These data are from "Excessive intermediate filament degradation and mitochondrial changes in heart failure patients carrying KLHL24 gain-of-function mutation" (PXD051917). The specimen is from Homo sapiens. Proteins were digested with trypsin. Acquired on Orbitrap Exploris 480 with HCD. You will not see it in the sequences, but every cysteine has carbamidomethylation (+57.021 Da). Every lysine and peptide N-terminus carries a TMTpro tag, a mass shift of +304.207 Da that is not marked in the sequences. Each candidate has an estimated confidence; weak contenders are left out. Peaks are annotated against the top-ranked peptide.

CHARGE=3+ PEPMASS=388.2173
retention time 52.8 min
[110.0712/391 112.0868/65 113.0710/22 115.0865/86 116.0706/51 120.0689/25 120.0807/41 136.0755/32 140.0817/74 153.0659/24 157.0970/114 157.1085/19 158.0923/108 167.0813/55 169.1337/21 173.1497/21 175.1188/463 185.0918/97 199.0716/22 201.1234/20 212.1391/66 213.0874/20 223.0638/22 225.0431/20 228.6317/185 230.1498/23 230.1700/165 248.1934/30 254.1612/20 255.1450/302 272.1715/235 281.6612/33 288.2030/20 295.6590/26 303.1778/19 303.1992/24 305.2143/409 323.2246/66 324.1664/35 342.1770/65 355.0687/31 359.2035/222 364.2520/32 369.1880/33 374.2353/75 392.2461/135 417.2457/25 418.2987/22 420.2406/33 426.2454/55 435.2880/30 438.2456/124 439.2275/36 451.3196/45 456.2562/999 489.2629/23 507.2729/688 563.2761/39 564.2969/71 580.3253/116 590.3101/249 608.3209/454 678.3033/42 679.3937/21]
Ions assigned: imm(R-NH3) (112.0868); int PS-CO (157.0970); y1-H2O (157.1085); y1-NH3 (158.0923); int PS-H2O (167.0813); y1 (175.1188); int PS (185.0918); int TV (201.1234); y4 2+ (228.6317); y2-H2O (254.1612); y2-NH3 (255.1450); y2 (272.1715); tag ion (305.2143); y3-NH3 (342.1770); y3 (359.2035); a1 (364.2520); b1 (392.2461); y4-H2O (438.2456); y4-NH3 (439.2275); y4 (456.2562); b2-H2O (489.2629); b2 (507.2729); a3 (580.3253); b3-H2O (590.3101); b3 (608.3209)
Putative IDs: {"SDTVPSPR": 0.99}
Modified residues: only the fixed ones; Intensity explained: 73%; Protein: Fibronectin (FN1, P02751); Species: Homo sapiens; Measured neutral mass: 1161.630 Da; Residues whose order the peaks leave open: none